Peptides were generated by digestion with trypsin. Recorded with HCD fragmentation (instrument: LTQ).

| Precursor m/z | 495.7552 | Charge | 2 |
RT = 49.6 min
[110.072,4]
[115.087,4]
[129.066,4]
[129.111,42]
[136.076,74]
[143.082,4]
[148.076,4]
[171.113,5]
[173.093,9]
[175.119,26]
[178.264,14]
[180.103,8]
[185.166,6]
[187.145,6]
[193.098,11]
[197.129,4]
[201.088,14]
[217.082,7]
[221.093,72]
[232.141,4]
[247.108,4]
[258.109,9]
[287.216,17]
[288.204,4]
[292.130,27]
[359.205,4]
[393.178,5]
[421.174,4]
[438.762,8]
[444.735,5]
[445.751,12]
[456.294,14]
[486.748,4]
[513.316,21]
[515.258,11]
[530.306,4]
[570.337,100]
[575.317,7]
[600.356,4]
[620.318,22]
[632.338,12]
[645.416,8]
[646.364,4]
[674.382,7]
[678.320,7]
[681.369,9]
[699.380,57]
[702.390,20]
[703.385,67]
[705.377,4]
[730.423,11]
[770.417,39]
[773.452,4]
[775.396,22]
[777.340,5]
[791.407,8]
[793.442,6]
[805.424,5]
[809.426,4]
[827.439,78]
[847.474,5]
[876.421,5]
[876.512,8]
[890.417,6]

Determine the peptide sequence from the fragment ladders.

Precursor at m/z 495.7552 and 2+, hence neutral mass 989.496 Da.

Start at 19.018 (water plus a proton) and follow the y series from the C-terminus:
y1 175.119: +156.101 = R
y2 288.204: +113.085 = L/I
y4 456.294: +168.090 = a mass that would fit A + P
y5 513.316: +57.022 = G
y6 570.337: +57.021 = G
y7 699.380: +129.043 = E
y8 770.417: +71.037 = A
y9 827.439: +57.022 = G
The gap from the last y ion to the whole peptide (MH+) is 163.06, which corresponds to Y

Reading the b ions from the N-terminus, with a proton (1.007) as the start:
b2 221.093: +220.086 = a mass that would fit G + Y
b3 292.130: +71.037 = A
b4 421.174: +129.044 = E

Result: YGAEGG[gap 168.090]LR, incomplete where a mass is shown. Mass does not tell L from I, so L stands for either.

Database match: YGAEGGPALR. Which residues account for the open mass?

168.090 = PA (calculated 168.090)
Total: 989.493 Da calculated, 989.496 Da from the precursor.

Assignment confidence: firm, 99%
Fragment annotation:
570.34 y6
827.44 y9
136.08 imm(Y)
221.09 b2
699.38 y7
770.42 y8
292.13 b3
175.12 y1
513.32 y5
201.09 int(AE)
456.29 y4
193.10 a2
681.37 y7-H2O
173.09 int(AE-CO)
258.11 int(GAE)
393.18 a4
809.43 y9-H2O
129.07 int(GA)
421.17 b4
288.20 y2
486.75 p-H2O++